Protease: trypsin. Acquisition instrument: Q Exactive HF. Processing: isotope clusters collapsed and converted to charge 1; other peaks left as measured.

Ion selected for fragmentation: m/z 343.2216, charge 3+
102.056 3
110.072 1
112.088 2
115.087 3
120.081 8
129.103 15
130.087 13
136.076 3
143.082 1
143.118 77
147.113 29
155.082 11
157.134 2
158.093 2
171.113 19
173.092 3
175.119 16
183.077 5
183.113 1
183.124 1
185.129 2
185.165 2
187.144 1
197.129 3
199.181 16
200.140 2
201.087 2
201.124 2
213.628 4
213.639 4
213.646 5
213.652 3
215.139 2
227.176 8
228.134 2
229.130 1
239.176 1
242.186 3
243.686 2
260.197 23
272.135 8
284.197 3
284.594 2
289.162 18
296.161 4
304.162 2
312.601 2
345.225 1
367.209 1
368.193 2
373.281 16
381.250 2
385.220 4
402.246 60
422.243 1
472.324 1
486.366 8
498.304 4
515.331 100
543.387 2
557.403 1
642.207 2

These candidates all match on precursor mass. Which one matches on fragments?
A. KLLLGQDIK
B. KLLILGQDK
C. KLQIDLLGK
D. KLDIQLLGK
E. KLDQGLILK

E. The matched b and y ions number 3 for A, 2 for B, 2 for C, 2 for D and 8 for E.

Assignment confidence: 0.98
Assigned peaks:
y1-H2O	129.103
y1-NH3	130.087
y1	147.113
y3^2	187.144
b2	242.186
y4^2	243.686
y2	260.197
y3	373.281
y4	486.366
y5	543.387